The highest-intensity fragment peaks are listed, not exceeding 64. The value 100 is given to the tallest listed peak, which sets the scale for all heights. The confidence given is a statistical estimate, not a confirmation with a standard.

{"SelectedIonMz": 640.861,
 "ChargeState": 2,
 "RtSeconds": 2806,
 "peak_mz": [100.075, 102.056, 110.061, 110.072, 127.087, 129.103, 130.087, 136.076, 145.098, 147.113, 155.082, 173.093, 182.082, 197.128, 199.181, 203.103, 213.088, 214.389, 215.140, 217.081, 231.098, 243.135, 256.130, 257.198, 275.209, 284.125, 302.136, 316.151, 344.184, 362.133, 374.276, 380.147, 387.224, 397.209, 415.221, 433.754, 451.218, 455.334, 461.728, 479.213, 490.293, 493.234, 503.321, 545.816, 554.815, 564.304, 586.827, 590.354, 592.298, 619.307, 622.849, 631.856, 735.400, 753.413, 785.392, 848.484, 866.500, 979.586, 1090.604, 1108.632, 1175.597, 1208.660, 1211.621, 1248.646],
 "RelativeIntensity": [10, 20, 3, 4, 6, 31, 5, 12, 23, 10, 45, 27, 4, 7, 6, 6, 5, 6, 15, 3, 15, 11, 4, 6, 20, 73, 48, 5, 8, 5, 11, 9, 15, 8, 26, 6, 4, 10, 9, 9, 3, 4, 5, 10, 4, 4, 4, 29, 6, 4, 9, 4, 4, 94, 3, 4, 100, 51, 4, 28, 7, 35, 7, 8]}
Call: ATEIIYSEVKK 99%
Modified residues: none
Formula: C58H97N13O19
Cleavages seen: 9 of 10
Protein match: Cell adhesion molecule CEACAM1 (CEACAM1, P13688)
Observed mass: 1279.707 Da
Peak identities:
imm(E)	102.056
y1-H2O	129.103
y1-NH3	130.087
imm(Y)	136.076
a2	145.098
y1	147.113
b2-H2O	155.082
b2	173.093
TE-CO internal	203.103
TE-H2O internal	213.088
EI-CO internal	215.140
SE internal	217.081
TE internal	231.098
EI internal	243.135
y2-H2O	257.198
y2	275.209
b3-H2O	284.125
b3	302.136
SEV internal	316.151
TEI internal	344.184
YSE-H2O internal	362.133
y3	374.276
YSE internal	380.147
a4	387.224
b4-H2O	397.209
b4	415.221
y7++	433.754
YSEV internal	479.213
y8++	490.293
IYSE internal	493.234
y4	503.321
y9-H2O++	545.816
y9++	554.815
y5	590.354
prec-H2O++	631.856
y6-H2O	735.400
y6	753.413
y7-H2O	848.484
y7	866.500
y8	979.586
y9	1108.632

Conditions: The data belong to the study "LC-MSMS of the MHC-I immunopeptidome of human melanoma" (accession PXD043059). This one is from Homo sapiens. Sample details: extract: MHC class I immunoprecipitated peptides. The peptides under study were measured in the absence of a protease digestion step. The data come from orbitrap.